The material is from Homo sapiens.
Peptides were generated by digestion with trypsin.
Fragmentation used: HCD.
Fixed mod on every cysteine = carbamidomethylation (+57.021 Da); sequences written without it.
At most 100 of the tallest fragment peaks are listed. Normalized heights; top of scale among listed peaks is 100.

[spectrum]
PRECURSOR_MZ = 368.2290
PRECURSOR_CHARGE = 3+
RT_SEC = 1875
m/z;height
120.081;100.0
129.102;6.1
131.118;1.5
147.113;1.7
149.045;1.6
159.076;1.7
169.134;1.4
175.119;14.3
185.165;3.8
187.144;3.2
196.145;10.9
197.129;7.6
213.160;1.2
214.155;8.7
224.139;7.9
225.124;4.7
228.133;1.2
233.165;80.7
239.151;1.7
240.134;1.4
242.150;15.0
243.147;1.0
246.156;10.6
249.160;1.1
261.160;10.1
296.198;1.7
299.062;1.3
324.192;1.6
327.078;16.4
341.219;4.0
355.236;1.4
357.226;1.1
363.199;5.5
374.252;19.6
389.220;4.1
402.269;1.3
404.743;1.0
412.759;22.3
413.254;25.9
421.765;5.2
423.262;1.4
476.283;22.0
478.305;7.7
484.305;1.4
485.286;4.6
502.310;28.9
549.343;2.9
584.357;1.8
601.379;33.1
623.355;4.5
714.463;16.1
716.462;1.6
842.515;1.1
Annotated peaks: y1+ +R (175.119), y2+ +A (246.156), y3+ +K (374.252), y6+ +LVQ (714.463), y7+ +Q (842.515), y7++ (421.765), y8++ +I (478.305), b2+ +FI (261.160), b3+ +Q (389.220), b4+ +L (502.310), b5+ +V (601.379), y3-NH3+ (357.226), y4-NH3+ (485.286), y5-NH3+ (584.357), y7-NH3++ (413.254), b2-H2O+ (243.147), a2+ (233.165), internal-LV-CO (185.165), internal-LV (213.160), internal-IQ-CO (214.155), internal-VQ (228.133), internal-IQ (242.150), internal-QLV (341.219), internal-IQL (355.236), imm F (120.081)
Rank 1: FIQLVQKAR (confidence 0.99)
Modifications: none
Chemical formula: C51H87N15O12
Explained intensity: 74%
Backbone bonds with an ion: 8 of 8
Protein match: E3 ubiquitin-protein ligase HECTD3 (HECTD3, Q5T447)
Residues: 699-707
Taxon: Homo sapiens
Measured neutral mass: 1101.665 Da
Residues the ladder does not order: none